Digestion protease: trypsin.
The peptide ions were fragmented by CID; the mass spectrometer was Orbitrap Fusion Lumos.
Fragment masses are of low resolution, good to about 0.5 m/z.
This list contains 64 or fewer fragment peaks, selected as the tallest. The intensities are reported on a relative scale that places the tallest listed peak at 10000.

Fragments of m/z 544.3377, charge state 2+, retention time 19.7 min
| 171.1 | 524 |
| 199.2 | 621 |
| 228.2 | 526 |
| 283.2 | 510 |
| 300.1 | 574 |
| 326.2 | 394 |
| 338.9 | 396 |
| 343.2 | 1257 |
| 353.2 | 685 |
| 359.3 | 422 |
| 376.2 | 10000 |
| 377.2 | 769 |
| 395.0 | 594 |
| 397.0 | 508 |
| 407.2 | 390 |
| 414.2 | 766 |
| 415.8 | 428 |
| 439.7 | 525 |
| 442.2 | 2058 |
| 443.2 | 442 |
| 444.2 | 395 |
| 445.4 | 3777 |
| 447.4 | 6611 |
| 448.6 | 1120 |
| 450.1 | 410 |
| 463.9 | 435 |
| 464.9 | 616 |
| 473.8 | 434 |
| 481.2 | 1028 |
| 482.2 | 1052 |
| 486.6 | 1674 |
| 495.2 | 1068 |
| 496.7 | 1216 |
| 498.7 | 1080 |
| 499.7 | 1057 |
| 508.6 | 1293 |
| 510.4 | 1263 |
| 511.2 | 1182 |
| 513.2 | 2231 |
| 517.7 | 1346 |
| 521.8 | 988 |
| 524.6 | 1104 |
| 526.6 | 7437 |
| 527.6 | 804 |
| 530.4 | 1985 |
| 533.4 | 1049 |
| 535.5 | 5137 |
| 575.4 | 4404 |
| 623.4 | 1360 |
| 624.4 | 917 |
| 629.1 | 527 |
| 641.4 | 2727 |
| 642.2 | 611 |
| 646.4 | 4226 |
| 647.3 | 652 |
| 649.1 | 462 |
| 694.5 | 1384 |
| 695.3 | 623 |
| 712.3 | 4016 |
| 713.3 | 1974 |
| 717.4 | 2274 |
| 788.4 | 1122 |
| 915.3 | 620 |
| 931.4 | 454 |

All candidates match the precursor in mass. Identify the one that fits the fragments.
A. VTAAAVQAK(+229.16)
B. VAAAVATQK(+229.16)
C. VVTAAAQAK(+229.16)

Candidate C. Matched b and y fragment ions: 10 for A, 5 for B and 16 for C.

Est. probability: 99%
Fragment annotation:
376.2,y1
447.4,y2
535.5,precursor-H2O²⁺
575.4,y3
646.4,y4
712.3,b8
445.4,y7²⁺
641.4,b7
717.4,y5
513.2,b6
442.2,b5
713.3,b8 isotope
623.4,b7-H2O
343.2,a4
788.4,y6
495.2,b6-H2O
377.2,y1 isotope
414.2,a5
353.2,b4-H2O
647.3,y4 isotope
199.2,b2
642.2,b7 isotope
300.1,b3
171.1,a2
443.2,b5 isotope